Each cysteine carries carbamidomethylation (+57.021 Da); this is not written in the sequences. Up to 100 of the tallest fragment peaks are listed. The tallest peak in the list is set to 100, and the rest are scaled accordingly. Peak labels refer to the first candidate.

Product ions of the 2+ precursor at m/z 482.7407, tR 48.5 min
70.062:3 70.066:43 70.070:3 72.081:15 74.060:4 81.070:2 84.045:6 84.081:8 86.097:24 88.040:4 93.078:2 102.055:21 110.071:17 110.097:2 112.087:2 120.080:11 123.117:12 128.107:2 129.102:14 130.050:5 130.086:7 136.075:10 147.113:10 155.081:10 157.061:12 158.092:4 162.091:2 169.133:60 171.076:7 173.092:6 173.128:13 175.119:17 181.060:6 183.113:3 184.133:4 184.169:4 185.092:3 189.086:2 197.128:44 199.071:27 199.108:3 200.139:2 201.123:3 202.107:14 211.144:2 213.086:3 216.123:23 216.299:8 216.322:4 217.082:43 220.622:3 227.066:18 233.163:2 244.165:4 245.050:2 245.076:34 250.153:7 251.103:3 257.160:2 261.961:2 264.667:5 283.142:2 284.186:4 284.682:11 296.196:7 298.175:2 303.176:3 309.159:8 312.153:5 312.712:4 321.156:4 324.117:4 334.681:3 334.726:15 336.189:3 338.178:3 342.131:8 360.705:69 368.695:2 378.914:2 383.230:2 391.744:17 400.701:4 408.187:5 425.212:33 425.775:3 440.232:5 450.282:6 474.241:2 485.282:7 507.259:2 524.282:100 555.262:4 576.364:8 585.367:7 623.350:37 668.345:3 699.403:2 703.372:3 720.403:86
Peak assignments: 70.07 is immonium P, 72.08 is immonium V, 88.04 is immonium D, 102.06 is a1+, 112.09 is immonium R-NH3, 130.05 is b1+, 136.08 is immonium Y, 158.09 is y1-NH3+, 169.13 is PV-CO internal, 175.12 is y1+, 185.09 is DP-CO internal, 197.13 is PV internal, 213.09 is DP internal, 217.08 is a2+, 227.07 is b2-H2O+, 245.08 is b2+, 251.10 is SY internal, 296.20 is PVV internal, 303.18 is y5-H2O++, 312.15 is DPV internal, 321.16 is y2-NH3+, 324.12 is b3-H2O+, 338.18 is y2+, 342.13 is b3+, 360.71 is y6++, 383.23 is PVVS internal, 408.19 is y3-NH3+, 425.21 is y3+, 507.26 is y4-NH3+, 524.28 is y4+, 623.35 is y5+, 703.37 is y6-NH3+, 720.40 is y6+
Likeliest peptide: [Acetyl]-SDPVVSYR
Confidence: 0.85
Chemical formula: C42H65N11O15 | Error: +0.7 ppm | Explained intensity: 62% | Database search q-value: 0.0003 | Source protein: Elongation factor 2 (Eef2, P58252) | Precursor neutral mass: 963.467 Da

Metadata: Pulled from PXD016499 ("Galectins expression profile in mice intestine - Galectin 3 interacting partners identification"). The sample was prepared from Mus musculus. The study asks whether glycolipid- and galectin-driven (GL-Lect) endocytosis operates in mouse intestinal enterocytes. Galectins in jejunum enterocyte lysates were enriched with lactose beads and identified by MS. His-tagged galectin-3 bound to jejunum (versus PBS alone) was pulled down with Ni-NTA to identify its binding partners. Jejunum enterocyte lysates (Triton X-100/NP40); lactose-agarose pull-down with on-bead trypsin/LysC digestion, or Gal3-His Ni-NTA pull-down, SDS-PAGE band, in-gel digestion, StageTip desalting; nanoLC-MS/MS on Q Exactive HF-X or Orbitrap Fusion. Experimental condition: strain: C57BL/6; material: jejunum enterocytes. Protease used: trypsin. Fragmentation used: HCD.